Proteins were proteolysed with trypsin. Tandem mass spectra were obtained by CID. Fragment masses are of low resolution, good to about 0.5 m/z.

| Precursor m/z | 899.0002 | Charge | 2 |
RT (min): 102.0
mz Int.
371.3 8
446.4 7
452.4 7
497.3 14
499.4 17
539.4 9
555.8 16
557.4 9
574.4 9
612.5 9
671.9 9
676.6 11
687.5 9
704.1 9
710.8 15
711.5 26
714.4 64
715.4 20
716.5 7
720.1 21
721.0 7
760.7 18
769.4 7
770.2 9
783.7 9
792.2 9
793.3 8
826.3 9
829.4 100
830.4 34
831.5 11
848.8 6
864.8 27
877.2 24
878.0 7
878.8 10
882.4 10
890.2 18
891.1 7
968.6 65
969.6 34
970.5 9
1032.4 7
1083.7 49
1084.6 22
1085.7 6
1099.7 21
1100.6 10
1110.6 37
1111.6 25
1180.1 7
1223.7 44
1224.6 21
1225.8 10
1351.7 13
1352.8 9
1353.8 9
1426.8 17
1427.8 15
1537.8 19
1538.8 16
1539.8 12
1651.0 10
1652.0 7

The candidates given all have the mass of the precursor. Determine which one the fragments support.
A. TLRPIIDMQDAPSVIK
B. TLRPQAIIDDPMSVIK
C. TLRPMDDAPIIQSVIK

Result: C, TLRPMDDAPIIQSVIK. The matched b and y ions number 12 for A, 13 for B and 23 for C.

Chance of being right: 99%
Peaks accounted for:
m/z 371.3: b3
m/z 446.4: y4
m/z 499.4: b9(2+)
m/z 555.8: b10(2+)
m/z 557.4: y5-NH3
m/z 574.4: y5
m/z 612.5: b11(2+)
m/z 676.6: b12(2+)
m/z 687.5: y6
m/z 714.4: b6
m/z 715.4: b6+i
m/z 720.1: b13(2+)
m/z 769.4: b14(2+)
m/z 792.2: y14(2+)
m/z 829.4: b7
m/z 830.4: b7+i
m/z 848.8: y15(2+)
m/z 882.4: b8-H2O
m/z 890.2: parent-H2O(2+)
m/z 968.6: y9
m/z 969.6: y9+i
m/z 1083.7: y10
m/z 1084.6: y10+i
m/z 1110.6: b10
m/z 1111.6: b10+i
m/z 1223.7: b11
m/z 1224.6: b11+i
m/z 1351.7: b12
m/z 1352.8: b12+i
m/z 1426.8: y13
m/z 1427.8: y13+i
m/z 1537.8: b14
m/z 1538.8: b14+i
m/z 1651.0: b15
m/z 1652.0: b15+i